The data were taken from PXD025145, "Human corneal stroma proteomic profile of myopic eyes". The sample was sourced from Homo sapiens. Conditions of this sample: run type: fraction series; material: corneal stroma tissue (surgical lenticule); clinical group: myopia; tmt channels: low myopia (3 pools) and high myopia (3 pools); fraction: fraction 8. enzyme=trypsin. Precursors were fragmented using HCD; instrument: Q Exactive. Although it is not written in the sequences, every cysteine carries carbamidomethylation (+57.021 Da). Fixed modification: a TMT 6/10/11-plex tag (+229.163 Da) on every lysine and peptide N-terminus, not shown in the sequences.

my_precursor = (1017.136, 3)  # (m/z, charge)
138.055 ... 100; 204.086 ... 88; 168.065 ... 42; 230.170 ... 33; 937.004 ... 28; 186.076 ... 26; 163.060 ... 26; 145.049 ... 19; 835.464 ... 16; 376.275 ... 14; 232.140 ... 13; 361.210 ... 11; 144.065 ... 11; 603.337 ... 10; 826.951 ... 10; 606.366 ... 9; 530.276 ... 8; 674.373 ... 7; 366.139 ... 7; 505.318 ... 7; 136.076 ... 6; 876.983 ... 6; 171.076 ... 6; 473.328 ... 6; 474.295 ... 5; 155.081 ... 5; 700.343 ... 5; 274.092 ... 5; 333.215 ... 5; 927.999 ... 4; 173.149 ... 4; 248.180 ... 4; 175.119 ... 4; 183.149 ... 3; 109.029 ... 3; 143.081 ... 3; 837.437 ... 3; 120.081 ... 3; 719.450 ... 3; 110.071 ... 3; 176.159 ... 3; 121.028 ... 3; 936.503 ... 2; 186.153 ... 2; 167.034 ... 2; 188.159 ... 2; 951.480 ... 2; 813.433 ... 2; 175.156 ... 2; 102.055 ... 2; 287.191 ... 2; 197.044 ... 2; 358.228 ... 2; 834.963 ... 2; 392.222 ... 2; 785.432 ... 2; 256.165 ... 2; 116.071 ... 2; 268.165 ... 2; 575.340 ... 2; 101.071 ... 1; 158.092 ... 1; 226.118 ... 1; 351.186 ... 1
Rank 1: MLEAYN[Glycan:HexNAc2Hex6]LTEK selected as M+1 (probable)
Intensity explained: 71%
Bond coverage: 9 of 9
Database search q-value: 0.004
Source protein: Collagen alpha-1(XII) chain (COL12A1, Q99715)
Protein's organism: Homo sapiens
Measured neutral mass: 3048.386 Da (M+1 peak)
Order not fixed by the main ion series: none
Peak identities: 102.06 [Imm-E]; 136.08 [Imm-Y]; 138.06 [ox HexNAc fragment]; 144.07 [ox HexNAc fragment]; 168.07 [ox HexNAc-2H2O]; 186.08 [ox HexNAc-H2O]; 204.09 [ox HexNAc]; 230.17 [cleaved tag]; 333.22 [a1]; 361.21 [b1]; 366.14 [ox HexHexNAc]; 376.28 [y1]; 474.30 [b2]; 505.32 [y2]; 575.34 [a3]; 603.34 [b3]; 606.37 [y3]; 674.37 [b4]; 719.45 [y4]; 835.46 [Y0++]; 837.44 [b5]; 937.00 [Y1++]; 951.48 [b6]